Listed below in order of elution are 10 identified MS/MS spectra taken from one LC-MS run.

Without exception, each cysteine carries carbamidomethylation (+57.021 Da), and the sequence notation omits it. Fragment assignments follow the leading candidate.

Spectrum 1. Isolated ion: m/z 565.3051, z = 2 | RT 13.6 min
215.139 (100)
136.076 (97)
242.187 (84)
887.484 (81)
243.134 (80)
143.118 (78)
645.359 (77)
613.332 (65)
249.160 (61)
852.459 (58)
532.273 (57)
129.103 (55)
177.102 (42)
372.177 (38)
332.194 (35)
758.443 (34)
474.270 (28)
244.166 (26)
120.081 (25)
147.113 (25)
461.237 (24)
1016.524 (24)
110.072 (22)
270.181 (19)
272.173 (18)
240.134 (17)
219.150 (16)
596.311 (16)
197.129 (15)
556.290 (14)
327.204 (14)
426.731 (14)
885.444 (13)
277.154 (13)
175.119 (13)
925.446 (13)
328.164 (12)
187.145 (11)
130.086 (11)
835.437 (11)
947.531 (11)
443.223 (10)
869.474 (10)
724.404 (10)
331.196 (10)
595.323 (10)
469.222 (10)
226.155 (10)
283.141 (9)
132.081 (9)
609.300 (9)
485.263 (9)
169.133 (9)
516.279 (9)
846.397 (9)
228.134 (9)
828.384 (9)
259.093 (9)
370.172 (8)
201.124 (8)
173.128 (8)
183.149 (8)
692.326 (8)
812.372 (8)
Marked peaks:
| m/z | ion |
|---|---|
| 147.113 | y(1) |
| 332.194 | y(3) |
| 461.237 | y(4) |
| 532.273 | y(5) |
| 645.359 | y(6) |
| 758.443 | y(7) |
| 887.484 | y(8) |
| 1016.524 | y(9) |
| 243.134 | b(2) |
| 372.177 | b(3) |
| 485.263 | b(4) |
| 129.103 | y(1)-H2O |
| 130.086 | y(1)-NH3 |
| 443.223 | y(4)-H2O |
| 869.474 | y(8)-H2O |
| 215.139 | a(2) |
Call: LEEIIAEGQK, probable, 90%
Modified residues: none | Share of listed intensity explained: 40% | Protein: Large ribosomal subunit protein P2B (RPP2B, P02400) | Protein positions: 52-61 | Peptide ends: one end was not made by the enzyme

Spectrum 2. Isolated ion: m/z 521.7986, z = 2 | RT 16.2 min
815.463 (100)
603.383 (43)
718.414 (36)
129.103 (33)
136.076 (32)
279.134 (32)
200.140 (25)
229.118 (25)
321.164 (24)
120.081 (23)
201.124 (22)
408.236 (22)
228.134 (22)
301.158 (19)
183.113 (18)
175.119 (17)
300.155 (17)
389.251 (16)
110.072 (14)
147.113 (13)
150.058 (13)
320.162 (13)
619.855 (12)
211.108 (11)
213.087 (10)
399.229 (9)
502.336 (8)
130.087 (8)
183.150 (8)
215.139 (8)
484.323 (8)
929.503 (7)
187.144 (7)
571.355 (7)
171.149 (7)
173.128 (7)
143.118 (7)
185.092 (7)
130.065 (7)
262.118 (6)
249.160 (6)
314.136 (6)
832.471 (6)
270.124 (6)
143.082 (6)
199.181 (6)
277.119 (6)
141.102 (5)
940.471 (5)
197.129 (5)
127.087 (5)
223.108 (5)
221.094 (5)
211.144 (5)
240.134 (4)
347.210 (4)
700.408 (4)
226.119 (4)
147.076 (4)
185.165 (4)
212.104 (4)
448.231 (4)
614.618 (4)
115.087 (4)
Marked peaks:
| m/z | ion |
|---|---|
| 175.119 | y(1) |
| 389.251 | y(3) |
| 502.336 | y(4) |
| 603.383 | y(5) |
| 718.414 | y(6) |
| 815.463 | y(7) |
| 408.236 | y(7)^2 |
| 929.503 | y(8) |
| 228.134 | b(2) |
| 484.323 | y(4)-H2O |
| 399.229 | y(7)-H2O^2 |
| 211.108 | b(2)-NH3 |
| 200.140 | a(2) |
| 314.136 | internal-PDT |
Call: INPDTITIR, confident, 99%
Modified residues: none | Share of listed intensity explained: 39% | Protein: C-1-tetrahydrofolate synthase, mitochondrial (MIS1, P09440) | Protein positions: 552-560 | Peptide ends: one end was not made by the enzyme

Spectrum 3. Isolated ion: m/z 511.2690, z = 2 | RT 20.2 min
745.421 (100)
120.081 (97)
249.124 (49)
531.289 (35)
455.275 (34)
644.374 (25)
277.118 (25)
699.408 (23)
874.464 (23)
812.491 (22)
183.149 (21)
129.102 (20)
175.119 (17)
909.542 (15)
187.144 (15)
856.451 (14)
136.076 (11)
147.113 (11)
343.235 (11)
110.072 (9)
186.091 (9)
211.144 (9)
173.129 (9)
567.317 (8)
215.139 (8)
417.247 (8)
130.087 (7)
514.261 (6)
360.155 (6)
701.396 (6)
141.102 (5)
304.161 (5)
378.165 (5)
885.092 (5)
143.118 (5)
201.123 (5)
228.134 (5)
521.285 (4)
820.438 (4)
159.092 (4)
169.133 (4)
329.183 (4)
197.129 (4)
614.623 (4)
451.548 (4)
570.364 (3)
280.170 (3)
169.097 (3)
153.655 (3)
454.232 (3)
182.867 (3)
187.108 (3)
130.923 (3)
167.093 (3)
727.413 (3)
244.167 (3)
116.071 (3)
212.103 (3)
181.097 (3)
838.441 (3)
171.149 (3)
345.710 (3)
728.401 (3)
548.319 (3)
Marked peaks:
| m/z | ion |
|---|---|
| 175.119 | y(1) |
| 304.161 | y(2) |
| 417.247 | y(3) |
| 531.289 | y(4) |
| 644.374 | y(5) |
| 745.421 | y(6) |
| 874.464 | y(7) |
| 277.118 | b(2) |
| 378.165 | b(3) |
| 514.261 | y(4)-NH3 |
| 727.413 | y(6)-H2O |
| 728.401 | y(6)-NH3 |
| 856.451 | y(7)-H2O |
| 360.155 | b(3)-H2O |
| 249.124 | a(2) |
| 187.144 | internal-TI-CO |
| 197.129 | internal-TI-H2O |
| 215.139 | internal-TI |
| 228.134 | internal-IN |
| 329.183 | internal-TIN |
| 120.081 | imm. F |
Call: FETINLER, confident, 99%
Modified residues: none | Share of listed intensity explained: 59% | Protein: Multifunctional protein URA2 (URA2, P07259) | Protein positions: 1038-1045 | Peptide ends: one end was not made by the enzyme

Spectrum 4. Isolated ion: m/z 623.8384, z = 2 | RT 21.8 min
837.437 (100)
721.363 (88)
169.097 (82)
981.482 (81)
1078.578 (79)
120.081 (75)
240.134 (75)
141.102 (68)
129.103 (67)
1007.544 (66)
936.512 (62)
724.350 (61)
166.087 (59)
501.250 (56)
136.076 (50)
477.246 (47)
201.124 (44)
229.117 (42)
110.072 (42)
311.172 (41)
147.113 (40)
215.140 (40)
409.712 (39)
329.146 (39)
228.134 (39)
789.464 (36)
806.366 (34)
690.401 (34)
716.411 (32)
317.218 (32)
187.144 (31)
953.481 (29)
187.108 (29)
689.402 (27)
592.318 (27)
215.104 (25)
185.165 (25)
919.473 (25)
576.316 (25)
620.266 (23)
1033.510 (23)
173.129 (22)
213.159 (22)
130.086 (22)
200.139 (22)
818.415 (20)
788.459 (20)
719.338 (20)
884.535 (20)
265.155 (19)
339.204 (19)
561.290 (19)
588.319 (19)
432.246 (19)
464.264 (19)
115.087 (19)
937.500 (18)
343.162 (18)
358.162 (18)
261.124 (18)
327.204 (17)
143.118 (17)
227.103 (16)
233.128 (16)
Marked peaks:
| m/z | ion |
|---|---|
| 147.113 | y(1) |
| 317.218 | y(3) |
| 432.246 | y(4) |
| 561.290 | y(5) |
| 724.350 | y(6) |
| 837.437 | y(7) |
| 936.512 | y(8) |
| 1007.544 | y(9) |
| 1078.578 | y(10) |
| 588.319 | y(11)^2 |
| 169.097 | b(2) |
| 240.134 | b(3) |
| 311.172 | b(4) |
| 129.103 | y(1)-H2O |
| 130.086 | y(1)-NH3 |
| 919.473 | y(8)-NH3 |
| 141.102 | a(2) |
| 339.204 | internal-PAAV |
| 136.076 | imm. Y |
Call: APAAVLYEDGLK, confident, 99%
Modified residues: none | Share of listed intensity explained: 40% | Protein: Phosphoenolpyruvate carboxykinase (ATP) (PCK1, P10963) | Protein positions: 37-48 | Peptide ends: one end was not made by the enzyme

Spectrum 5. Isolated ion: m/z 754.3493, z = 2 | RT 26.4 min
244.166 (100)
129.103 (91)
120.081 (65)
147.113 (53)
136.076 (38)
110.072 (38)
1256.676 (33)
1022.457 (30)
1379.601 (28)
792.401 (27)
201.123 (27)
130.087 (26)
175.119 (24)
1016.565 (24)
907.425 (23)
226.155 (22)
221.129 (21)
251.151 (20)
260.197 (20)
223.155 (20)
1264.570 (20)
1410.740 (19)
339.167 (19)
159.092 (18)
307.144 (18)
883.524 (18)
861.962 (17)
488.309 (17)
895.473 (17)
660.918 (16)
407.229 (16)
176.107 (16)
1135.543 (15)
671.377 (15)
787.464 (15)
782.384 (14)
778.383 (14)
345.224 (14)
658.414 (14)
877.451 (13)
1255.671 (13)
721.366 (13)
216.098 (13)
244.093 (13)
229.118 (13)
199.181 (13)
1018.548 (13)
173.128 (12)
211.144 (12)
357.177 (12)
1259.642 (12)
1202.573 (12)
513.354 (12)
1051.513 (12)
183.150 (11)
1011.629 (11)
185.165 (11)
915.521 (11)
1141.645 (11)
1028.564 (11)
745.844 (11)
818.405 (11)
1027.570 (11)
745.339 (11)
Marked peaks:
| m/z | ion |
|---|---|
| 175.119 | y(1) |
| 345.224 | y(3) |
| 721.366 | y(6) |
| 792.401 | y(7) |
| 907.425 | y(8) |
| 1022.457 | y(9) |
| 1135.543 | y(10) |
| 1264.570 | y(11) |
| 1379.601 | y(12) |
| 745.339 | p-H2O^2 |
| 745.844 | p-NH3^2 |
| 120.081 | imm. F |
Call: KDELDDAFNDVAR, probable, 90%
Modified residues: none | Share of listed intensity explained: 21% | Protein: Uncharacterized protein MRP8 (MRP8, P35719) | Protein positions: 194-206 | Peptide ends: one end was not made by the enzyme

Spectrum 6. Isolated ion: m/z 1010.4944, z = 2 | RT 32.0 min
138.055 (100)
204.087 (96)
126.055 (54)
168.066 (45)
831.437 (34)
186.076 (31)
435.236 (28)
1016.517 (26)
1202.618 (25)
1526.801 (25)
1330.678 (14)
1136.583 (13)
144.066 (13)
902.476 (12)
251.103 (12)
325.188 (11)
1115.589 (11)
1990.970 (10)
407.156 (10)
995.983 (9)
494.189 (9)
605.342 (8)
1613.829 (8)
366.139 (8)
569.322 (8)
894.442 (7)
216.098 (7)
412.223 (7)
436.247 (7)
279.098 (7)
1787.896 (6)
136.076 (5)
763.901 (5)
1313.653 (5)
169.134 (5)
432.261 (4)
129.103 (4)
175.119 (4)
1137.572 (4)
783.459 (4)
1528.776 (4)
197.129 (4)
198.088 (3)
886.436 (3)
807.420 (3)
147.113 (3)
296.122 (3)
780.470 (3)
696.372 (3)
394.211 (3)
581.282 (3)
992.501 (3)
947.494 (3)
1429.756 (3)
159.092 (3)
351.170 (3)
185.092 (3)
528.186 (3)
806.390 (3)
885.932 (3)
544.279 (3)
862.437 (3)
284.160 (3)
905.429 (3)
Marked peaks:
| m/z | ion |
|---|---|
| 175.119 | y(1) |
| 435.236 | y(3) |
| 605.342 | y(5) |
| 831.437 | y(7) |
| 902.476 | y(8) |
| 1016.517 | y(9) |
| 1115.589 | y(10) |
| 1202.618 | y(11) |
| 1330.678 | y(12) |
| 1429.756 | y(13) |
| 1526.801 | y(14) |
| 763.901 | y(14)^2 |
| 1613.829 | y(15) |
| 807.420 | y(15)^2 |
| 279.098 | b(2) |
| 407.156 | b(3) |
| 494.189 | b(4) |
| 1313.653 | y(12)-NH3 |
| 862.437 | y(16)-H2O^2 |
| 251.103 | a(2) |
| 284.160 | internal-SPV |
| 325.188 | internal-PVQ |
| 412.223 | internal-QSPV |
| 136.076 | imm. Y |
Call: DYQSPVQSVNAPEGLPYR, confident, 99%
Modified residues: none | Share of listed intensity explained: 36% | Protein: Actin-related protein 2/3 complex subunit 1 (ARC40, P38328) | Protein positions: 242-259 | Peptide ends: one end was not made by the enzyme

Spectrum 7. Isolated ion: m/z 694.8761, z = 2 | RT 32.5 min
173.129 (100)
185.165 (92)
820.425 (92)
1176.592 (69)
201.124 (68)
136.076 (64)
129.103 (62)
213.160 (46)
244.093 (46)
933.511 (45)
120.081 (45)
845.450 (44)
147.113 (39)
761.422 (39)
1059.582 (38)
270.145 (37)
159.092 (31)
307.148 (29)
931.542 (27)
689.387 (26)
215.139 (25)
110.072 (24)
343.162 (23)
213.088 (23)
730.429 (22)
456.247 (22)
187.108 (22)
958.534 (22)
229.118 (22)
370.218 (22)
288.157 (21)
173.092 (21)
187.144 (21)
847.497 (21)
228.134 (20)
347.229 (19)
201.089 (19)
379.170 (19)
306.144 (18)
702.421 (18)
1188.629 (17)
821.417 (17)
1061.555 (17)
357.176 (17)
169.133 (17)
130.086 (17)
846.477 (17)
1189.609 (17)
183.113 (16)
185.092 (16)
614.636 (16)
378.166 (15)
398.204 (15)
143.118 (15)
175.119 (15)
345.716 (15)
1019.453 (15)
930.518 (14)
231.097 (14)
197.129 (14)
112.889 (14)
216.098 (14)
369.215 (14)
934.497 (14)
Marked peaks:
| m/z | ion |
|---|---|
| 147.113 | y(1) |
| 347.229 | y(3) |
| 689.387 | y(6) |
| 820.425 | y(7) |
| 933.511 | y(8) |
| 1061.555 | y(9) |
| 1176.592 | y(10) |
| 213.160 | b(2) |
| 456.247 | b(4) |
| 129.103 | y(1)-H2O |
| 130.086 | y(1)-NH3 |
| 185.165 | a(2) |
| 343.162 | internal-VDQ |
| 357.176 | internal-DQI |
Call: LVDQIMDQVVTK, confident, 99%
Modified residues: none | Share of listed intensity explained: 32% | Protein: Nicotinamidase (PNC1, P53184) | Protein positions: 104-115 | Peptide ends: one end was not made by the enzyme

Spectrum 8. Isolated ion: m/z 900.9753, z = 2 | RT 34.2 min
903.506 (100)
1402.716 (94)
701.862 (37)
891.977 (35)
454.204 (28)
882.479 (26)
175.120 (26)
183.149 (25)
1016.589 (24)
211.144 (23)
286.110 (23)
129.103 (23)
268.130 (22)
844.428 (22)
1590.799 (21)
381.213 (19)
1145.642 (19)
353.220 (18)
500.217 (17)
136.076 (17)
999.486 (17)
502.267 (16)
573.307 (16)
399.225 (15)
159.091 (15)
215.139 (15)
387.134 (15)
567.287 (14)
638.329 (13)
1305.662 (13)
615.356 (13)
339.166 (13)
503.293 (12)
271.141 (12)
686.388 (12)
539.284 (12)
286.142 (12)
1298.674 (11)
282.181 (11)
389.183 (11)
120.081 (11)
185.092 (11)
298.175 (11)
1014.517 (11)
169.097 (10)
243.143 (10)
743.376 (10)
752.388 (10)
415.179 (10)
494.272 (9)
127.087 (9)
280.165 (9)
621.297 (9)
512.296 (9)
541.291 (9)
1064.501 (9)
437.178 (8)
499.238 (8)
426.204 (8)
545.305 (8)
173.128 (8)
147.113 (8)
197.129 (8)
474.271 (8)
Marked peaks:
| m/z | ion |
|---|---|
| 175.120 | y(1) |
| 494.272 | y(4) |
| 903.506 | y(8) |
| 1016.589 | y(9) |
| 1145.642 | y(10) |
| 1305.662 | y(11) |
| 1402.716 | y(12) |
| 701.862 | y(12)^2 |
| 752.388 | y(13)^2 |
| 1590.799 | y(14) |
| 844.428 | y(15)^2 |
| 211.144 | b(2) |
| 298.175 | b(3) |
| 399.225 | b(4) |
| 743.376 | y(13)-H2O^2 |
| 280.165 | b(3)-H2O |
| 381.213 | b(4)-H2O |
| 183.149 | a(2) |
| 169.097 | internal-PA |
| 185.092 | internal-PS |
| 268.130 | internal-PST-H2O |
| 282.181 | internal-LPA |
| 286.142 | internal-PST |
| 387.134 | internal-PCE |
| 500.217 | internal-PCEL |
| 136.076 | imm. Y |
Call: IPSTPCELPAQLGYVR, probable, 90%
Modified residues: only the fixed ones | Share of listed intensity explained: 54% | Protein: Coatomer subunit alpha (COP1, P53622) | Protein positions: 954-969 | Peptide ends: one end was not made by the enzyme

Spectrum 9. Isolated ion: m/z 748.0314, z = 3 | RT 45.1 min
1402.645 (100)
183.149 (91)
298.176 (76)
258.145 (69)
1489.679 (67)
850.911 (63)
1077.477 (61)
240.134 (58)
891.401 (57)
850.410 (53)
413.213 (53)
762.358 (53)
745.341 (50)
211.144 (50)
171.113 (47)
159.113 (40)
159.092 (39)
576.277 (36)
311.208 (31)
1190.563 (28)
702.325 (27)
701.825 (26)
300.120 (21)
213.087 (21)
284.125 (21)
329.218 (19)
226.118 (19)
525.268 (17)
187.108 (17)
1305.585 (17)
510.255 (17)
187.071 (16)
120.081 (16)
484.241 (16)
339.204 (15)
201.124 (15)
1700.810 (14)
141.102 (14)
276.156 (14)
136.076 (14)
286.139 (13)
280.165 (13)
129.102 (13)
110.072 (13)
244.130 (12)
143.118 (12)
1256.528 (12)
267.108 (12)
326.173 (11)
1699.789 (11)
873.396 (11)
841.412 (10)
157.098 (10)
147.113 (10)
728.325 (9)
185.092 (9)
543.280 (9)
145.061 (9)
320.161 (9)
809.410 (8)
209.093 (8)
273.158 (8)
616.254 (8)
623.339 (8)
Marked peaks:
| m/z | ion |
|---|---|
| 147.113 | y(1) |
| 276.156 | y(2) |
| 413.213 | y(3) |
| 576.277 | y(4) |
| 762.358 | y(5) |
| 891.401 | y(6) |
| 1077.477 | y(7) |
| 1190.563 | y(8) |
| 1305.585 | y(9) |
| 1402.645 | y(10) |
| 701.825 | y(10)^2 |
| 1489.679 | y(11) |
| 745.341 | y(11)^2 |
| 850.410 | y(13)^2 |
| 171.113 | b(2) |
| 258.145 | b(3) |
| 543.280 | b(6) |
| 129.102 | y(1)-H2O |
| 873.396 | y(6)-H2O |
| 841.412 | y(13)-H2O^2 |
| 240.134 | b(3)-H2O |
| 339.204 | b(4)-H2O |
| 525.268 | b(6)-H2O |
| 143.118 | a(2) |
| 145.061 | internal-GS |
| 157.098 | internal-VG |
| 159.113 | internal-SV-CO |
| 183.149 | internal-PI-CO |
| 185.092 | internal-SP |
| 187.071 | internal-GE |
| 187.108 | internal-SV |
| 201.124 | internal-IS |
| 211.144 | internal-PI |
| 213.087 | internal-PD |
| 226.118 | internal-GSV-H2O |
| 244.130 | internal-GSV |
| 267.108 | internal-HE |
| 280.165 | internal-PIS-H2O |
| 284.125 | internal-GEP |
| 286.139 | internal-VGE |
| 298.176 | internal-PIS |
| 300.120 | internal-SPD |
| 326.173 | internal-PDL |
| 510.255 | internal-PISPD |
| 616.254 | internal-EWYH |
| 623.339 | internal-PISPDL |
| 110.072 | imm. H |
| 136.076 | imm. Y |
| 159.092 | imm. W |
| 702.325 | y(10)^2+i |
| 850.911 | y(13)^2+i |
Call: LGSVGEPISPDLWEWYHEK, confident, 99%
Modified residues: none | Share of listed intensity explained: 90% | Protein: Acetyl-coenzyme A synthetase 2 (ACS2, P52910) | Protein positions: 397-415 | Peptide ends: one end was not made by the enzyme

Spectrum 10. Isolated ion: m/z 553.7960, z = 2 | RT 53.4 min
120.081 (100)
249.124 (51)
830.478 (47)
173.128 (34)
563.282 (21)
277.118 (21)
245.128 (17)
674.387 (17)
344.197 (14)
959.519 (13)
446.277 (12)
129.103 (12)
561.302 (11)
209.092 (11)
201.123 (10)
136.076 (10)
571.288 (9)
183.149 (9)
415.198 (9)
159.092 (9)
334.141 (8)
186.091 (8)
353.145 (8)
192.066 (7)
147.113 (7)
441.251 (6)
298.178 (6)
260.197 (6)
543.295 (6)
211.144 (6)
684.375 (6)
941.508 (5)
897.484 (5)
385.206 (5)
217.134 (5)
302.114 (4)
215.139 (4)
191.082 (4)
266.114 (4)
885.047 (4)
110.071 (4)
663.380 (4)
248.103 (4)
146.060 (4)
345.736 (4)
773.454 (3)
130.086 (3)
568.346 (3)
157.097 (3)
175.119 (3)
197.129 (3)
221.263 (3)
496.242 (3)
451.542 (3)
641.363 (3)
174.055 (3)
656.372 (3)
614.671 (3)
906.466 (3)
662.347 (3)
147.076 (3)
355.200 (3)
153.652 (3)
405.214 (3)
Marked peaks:
| m/z | ion |
|---|---|
| 147.113 | y(1) |
| 260.197 | y(2) |
| 446.277 | y(3) |
| 561.302 | y(4) |
| 674.387 | y(5) |
| 773.454 | y(6) |
| 830.478 | y(7) |
| 959.519 | y(8) |
| 277.118 | b(2) |
| 334.141 | b(3) |
| 129.103 | y(1)-H2O |
| 130.086 | y(1)-NH3 |
| 543.295 | y(4)-H2O |
| 656.372 | y(5)-H2O |
| 941.508 | y(8)-H2O |
| 415.198 | b(4)-H2O |
| 249.124 | a(2) |
| 157.097 | internal-GV |
| 302.114 | internal-DW |
| 385.206 | internal-GVLD |
| 120.081 | imm. F |
| 159.092 | imm. W |
Call: FEGVLDWLK, confident, 99%
Modified residues: none | Share of listed intensity explained: 57% | Protein: Leucine--tRNA ligase, cytoplasmic (CDC60, P26637) | Protein positions: 577-585 | Peptide ends: one end was not made by the enzyme

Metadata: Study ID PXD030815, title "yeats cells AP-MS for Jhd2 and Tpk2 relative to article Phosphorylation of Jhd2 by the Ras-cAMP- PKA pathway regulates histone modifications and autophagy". The material is from Saccharomyces cerevisiae. Sample details: material: affinity-purified protein complexes from cell lysate; medium: YPD rich medium; time: grown to OD600 1.0; extract: anti-FLAG or IgG bead affinity purification, on-bead trypsin digest. Digestion protease: trypsin. Data were collected with HCD fragmentation on Q Exactive HF.